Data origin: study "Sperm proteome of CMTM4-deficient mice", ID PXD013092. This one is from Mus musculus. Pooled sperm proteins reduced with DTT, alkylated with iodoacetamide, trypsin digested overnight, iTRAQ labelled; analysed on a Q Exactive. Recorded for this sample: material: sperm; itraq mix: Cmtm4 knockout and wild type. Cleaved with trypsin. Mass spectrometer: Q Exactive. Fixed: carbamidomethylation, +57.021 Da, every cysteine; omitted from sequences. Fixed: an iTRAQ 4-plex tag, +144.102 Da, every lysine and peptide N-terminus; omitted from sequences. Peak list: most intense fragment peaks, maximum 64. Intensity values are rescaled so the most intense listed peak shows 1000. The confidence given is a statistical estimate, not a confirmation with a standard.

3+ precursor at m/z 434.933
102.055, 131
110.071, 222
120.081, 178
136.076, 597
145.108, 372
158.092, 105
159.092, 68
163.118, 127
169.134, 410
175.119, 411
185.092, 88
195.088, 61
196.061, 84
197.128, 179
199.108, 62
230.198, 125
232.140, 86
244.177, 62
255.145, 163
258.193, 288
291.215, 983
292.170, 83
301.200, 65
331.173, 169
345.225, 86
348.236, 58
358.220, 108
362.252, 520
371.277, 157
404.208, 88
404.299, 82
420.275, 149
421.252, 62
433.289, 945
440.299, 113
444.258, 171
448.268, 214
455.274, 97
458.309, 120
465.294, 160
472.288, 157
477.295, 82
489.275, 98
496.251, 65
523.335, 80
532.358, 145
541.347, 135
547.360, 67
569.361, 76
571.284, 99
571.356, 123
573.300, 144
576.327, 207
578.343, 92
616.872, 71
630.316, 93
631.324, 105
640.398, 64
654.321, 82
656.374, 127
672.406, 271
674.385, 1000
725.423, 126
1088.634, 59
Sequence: LLSTDPVAAK
Confidence: near certain, 99%
Also possible: none in contention
Modified residues: only the fixed ones
Calculated monoisotopic mass: 1301.7798 Da
Matched intensity: 48%
Backbone bonds with an ion: 8 of 9
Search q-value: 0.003
Protein match: AP-1 complex subunit beta-1 (Ap1b1, O35643)
Location: 529-538
Organism: Mus musculus
Neutral mass: 1301.777 Da
Order not fixed by the main ion series: T4-D5
Labelled peaks: 145.11 intact tag | 169.13 PV-CO internal | 197.13 PV internal | 230.20 a1 | 258.19 b1 | 291.22 y1 | 345.23 y2-NH3 | 362.25 y2 | 371.28 b2 | 433.29 y3 | 440.30 b3-H2O | 458.31 b3 | 532.36 y4 | 541.35 b4-H2O | 656.37 b5-H2O | 674.39 b5